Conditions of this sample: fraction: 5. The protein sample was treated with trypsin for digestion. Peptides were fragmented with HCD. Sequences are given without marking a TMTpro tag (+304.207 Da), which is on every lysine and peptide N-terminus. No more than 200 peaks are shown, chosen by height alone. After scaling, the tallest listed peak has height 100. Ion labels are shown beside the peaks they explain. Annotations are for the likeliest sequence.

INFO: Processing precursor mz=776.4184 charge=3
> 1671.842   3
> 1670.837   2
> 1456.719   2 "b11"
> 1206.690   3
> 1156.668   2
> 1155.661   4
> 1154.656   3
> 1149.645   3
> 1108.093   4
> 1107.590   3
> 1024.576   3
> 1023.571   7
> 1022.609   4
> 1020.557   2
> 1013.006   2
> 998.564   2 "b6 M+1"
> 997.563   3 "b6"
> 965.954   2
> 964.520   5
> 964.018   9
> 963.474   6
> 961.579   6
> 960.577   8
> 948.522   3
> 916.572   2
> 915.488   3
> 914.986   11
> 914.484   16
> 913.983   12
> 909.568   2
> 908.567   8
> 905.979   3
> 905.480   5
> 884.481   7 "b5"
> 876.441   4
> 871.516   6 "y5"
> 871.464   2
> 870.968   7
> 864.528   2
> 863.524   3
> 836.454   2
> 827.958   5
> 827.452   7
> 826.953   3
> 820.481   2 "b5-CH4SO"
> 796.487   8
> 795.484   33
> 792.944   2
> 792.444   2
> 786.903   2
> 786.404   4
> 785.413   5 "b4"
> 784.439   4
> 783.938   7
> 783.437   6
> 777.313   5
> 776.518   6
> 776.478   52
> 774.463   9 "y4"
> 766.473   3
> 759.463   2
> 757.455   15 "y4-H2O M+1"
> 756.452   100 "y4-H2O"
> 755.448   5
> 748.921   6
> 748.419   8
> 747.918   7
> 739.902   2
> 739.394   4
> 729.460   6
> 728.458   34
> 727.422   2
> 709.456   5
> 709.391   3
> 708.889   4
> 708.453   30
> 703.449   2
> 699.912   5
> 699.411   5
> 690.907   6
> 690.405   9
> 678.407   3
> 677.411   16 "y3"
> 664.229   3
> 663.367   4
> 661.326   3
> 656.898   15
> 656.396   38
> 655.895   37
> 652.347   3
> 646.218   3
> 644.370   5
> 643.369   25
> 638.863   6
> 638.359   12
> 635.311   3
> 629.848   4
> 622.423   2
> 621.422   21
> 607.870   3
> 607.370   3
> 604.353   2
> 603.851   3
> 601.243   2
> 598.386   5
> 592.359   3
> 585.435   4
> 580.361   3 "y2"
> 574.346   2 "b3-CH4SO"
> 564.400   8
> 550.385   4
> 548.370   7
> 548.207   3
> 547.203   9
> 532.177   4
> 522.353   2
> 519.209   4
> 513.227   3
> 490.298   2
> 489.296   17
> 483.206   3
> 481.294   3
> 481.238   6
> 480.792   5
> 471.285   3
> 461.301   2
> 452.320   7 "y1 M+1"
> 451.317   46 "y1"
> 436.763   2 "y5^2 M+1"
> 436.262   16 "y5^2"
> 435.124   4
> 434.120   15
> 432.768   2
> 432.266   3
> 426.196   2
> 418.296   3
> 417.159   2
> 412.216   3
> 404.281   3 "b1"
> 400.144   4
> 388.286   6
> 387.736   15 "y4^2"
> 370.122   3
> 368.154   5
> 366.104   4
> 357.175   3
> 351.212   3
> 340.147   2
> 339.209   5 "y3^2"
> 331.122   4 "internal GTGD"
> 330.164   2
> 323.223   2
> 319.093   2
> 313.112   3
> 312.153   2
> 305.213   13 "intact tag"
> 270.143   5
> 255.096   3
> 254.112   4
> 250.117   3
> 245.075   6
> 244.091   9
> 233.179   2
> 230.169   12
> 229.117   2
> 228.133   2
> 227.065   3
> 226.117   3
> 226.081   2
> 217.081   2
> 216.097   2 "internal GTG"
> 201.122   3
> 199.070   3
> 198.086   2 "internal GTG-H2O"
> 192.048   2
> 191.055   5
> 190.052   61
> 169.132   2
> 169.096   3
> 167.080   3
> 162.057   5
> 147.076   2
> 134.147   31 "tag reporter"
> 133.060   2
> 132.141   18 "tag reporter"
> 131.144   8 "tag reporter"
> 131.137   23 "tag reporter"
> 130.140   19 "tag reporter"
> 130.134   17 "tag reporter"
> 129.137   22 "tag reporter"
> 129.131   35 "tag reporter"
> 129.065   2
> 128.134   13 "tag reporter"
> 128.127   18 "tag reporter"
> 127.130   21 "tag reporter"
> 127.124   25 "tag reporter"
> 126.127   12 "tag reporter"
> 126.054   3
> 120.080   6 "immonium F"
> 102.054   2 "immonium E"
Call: VSM[Oxidation]FVLGTGDEPPPEK
Probability correct: 0.99
Modified residues: oxidation on M3
Chemical formula: C92[13C]14H169N19[15N]4O32S
Precursor error: -1.8 ppm
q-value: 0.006